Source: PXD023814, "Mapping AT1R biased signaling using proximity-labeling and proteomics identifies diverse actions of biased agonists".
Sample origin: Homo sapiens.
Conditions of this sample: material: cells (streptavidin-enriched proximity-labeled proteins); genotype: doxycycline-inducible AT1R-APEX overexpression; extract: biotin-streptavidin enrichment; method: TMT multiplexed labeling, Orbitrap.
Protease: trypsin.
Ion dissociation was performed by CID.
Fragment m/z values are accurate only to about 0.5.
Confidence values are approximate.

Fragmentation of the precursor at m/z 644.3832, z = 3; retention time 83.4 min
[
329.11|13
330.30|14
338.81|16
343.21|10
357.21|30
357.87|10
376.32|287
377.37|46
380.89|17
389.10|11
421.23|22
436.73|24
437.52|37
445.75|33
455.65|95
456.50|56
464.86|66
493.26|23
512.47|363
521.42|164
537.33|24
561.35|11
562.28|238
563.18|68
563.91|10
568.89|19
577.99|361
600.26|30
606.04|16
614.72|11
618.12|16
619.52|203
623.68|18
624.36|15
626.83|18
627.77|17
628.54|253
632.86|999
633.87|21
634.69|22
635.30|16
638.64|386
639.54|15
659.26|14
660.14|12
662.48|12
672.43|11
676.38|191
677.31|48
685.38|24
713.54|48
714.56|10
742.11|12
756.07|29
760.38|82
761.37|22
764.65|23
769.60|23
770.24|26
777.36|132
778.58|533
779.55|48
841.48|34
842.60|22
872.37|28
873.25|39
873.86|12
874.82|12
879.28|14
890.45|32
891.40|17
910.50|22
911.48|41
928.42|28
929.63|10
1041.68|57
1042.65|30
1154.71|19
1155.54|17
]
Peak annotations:
376.32 → y1
377.37 → y1 isotope
445.75 → y5^2
455.65 → b6-H2O^2
464.86 → b6^2
512.47 → b7-H2O^2
521.42 → b7^2
562.28 → y2
563.18 → y2 isotope
577.99 → b8^2
600.26 → b3
619.52 → b9-H2O^2
628.54 → b9^2
638.64 → precursor-H2O^3
676.38 → y3
677.31 → y3 isotope
713.54 → b4
714.56 → b4 isotope
760.38 → y4-NH3
761.37 → y4-NH3 isotope
777.36 → y4
778.58 → b11^2
841.48 → b5
842.60 → b5 isotope
890.45 → y5
891.40 → y5 isotope
910.50 → b6-H2O
928.42 → b6
1041.68 → b7
1042.65 → b7 isotope
Proposed peptide: [TMT6plex]-LQEIQSLLTNWK[TMT6plex] (confident, 99%)
Formula: C83[13C]8H149N19[15N]2O24 | Calculated mass: 1930.1293 Da | Mass error: -0.8 ppm | Matched intensity: 67% | Bonds covered: 9 of 11 | Protein: Pleckstrin homology domain-containing family G member 1 (PLEKHG1, Q9ULL1) | Position in protein: 303-314 | Protein's organism: Homo sapiens | Measured neutral mass: 1930.128 Da | Residues the ladder does not order: L1-E3